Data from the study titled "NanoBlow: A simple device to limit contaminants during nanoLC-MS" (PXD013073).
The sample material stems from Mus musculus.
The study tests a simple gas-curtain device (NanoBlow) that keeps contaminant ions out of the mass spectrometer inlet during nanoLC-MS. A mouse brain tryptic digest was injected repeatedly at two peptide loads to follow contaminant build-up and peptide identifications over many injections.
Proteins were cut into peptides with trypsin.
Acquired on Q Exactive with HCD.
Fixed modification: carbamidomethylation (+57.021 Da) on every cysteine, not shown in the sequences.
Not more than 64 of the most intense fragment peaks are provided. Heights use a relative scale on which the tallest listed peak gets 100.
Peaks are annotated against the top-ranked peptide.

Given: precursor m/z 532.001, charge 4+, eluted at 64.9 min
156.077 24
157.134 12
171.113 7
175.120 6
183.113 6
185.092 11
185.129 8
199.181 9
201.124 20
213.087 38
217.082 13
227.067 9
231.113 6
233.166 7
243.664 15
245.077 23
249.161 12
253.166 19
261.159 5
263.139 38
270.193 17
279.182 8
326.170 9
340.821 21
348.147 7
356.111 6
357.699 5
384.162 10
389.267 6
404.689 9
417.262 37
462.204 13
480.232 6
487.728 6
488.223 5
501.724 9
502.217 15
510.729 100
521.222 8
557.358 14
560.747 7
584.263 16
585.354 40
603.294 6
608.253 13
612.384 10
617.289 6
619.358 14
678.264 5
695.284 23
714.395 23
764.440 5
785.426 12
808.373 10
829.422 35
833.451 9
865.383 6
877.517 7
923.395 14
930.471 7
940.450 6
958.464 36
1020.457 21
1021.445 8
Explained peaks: y1 = 156.08 | internal LS-H2O = 183.11 | internal PD-CO = 185.09 | internal LS = 201.12 | internal PD = 213.09 | internal ED-CO = 217.08 | internal ED-H2O = 227.07 | internal ED = 245.08 | b2-NH3 = 253.17 | b2 = 270.19 | internal PDL = 326.17 | y9^3 = 340.82 | y6^2 = 348.15 | b6^2 = 357.70 | y3 = 384.16 | a3 = 389.27 | y7^2 = 404.69 | b3 = 417.26 | y8^2 = 462.20 | y9-H2O^2 = 501.72 | y9-NH3^2 = 502.22 | y9^2 = 510.73 | y4 = 521.22 | a5 = 557.36 | y10^2 = 584.26 | b5 = 585.35 | y5 = 608.25 | y6-NH3 = 678.26 | y6 = 695.28 | b6 = 714.40 | y7 = 808.37 | b7 = 829.42 | y8 = 923.40 | a8 = 930.47 | b8-H2O = 940.45 | b8 = 958.46 | y9 = 1020.46
Assignment: LRFPAEDEFPDLSSHNNH
P(correct): 99%
Calculated mass: 2123.9661 Da
Share of listed intensity explained: 74%
Neutral mass: 2123.975 Da
Termini: one end was not made by the enzyme
Residues whose order the peaks leave open: L1-R2, P4-A5